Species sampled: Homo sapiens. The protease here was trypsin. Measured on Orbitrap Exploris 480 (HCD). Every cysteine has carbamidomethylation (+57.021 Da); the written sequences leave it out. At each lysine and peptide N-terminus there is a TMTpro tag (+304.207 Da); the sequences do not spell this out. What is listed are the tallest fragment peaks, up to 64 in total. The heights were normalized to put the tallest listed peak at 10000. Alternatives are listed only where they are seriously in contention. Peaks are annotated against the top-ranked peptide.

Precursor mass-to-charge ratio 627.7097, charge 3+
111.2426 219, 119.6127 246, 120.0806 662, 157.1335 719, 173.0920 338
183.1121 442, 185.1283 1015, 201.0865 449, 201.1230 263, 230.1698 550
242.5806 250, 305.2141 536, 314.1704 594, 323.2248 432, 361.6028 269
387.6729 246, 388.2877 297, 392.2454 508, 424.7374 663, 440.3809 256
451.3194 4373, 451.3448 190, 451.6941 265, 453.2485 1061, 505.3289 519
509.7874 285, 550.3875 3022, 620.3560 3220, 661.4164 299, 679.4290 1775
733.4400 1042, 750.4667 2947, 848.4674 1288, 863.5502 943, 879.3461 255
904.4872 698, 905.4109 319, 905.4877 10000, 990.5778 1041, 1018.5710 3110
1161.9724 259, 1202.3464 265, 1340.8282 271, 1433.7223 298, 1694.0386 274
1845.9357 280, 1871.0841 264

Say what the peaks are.
451.32 (y(1) +K) | 550.39 (y(2) +V) | 679.43 (y(3) +E) | 750.47 (y(4) +A) | 863.55 (y(5) +I) | 392.25 (b(1) +S) | 505.33 (b(2) +L) | 620.36 (b(3) +D) | 733.44 (b(4) +L) | 848.47 (b(5) +D) | 905.49 (b(6) +G) | 1018.57 (b(7) +I) | 661.42 (y(3)-H2O) | 990.58 (a(7)) | 157.13 (internal-IA-CO) | 173.09 (internal-AE-CO) | 185.13 (internal-IA) | 201.09 (internal-AE) | 314.17 (internal-IAE) | 305.21 (whole tag)

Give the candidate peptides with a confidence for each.
SLDLDGIIAEVK
Match confidence: high